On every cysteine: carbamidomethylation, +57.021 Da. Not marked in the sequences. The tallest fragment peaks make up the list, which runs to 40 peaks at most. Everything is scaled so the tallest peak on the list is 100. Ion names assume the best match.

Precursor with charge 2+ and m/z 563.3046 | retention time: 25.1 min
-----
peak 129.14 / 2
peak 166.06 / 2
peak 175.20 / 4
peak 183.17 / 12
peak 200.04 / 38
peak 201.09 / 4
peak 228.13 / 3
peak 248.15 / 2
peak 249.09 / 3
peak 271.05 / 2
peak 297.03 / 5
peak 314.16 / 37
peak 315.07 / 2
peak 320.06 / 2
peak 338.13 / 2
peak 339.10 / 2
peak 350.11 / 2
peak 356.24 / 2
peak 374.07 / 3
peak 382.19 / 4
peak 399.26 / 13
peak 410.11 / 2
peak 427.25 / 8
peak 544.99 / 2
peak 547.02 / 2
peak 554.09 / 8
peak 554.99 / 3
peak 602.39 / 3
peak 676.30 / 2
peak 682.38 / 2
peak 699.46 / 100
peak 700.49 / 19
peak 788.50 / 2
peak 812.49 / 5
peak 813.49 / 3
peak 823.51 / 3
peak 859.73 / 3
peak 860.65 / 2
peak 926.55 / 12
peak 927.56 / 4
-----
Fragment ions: 175.20: y1 +R; 602.39: y5; 699.46: y6 +P; 812.49: y7 +I; 926.55: y8 +N; 200.04: b2 +AQ; 314.16: b3 +N; 427.25: b4 +I; 228.13: y2-H2O; 356.24: y3-H2O; 183.17: b2-NH3; 297.03: b3-NH3; 399.26: a4; 700.49: y6 M+1; 813.49: y7 M+1; 927.56: y8 M+1
Likeliest peptide: AQNIPVEQAR, very strong, 99%
Chemical formula: C47H80N16O16
Theoretical neutral mass: 1124.5938 Da
Bond coverage: 5 of 9
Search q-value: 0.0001
Measured neutral mass: 1124.595 Da
Order not fixed by the main ion series: A1-Q2, V6-A9

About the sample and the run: The sample comes from Methylorubrum extorquens PA1. Recorded for this sample: strain: PA1; material: bacterial cells; setting: in planta (Arabidopsis thaliana phyllosphere). Enzyme: trypsin. Data were collected with HCD fragmentation on Orbitrap Fusion. The fragment scans are low resolution (about ±0.5 m/z).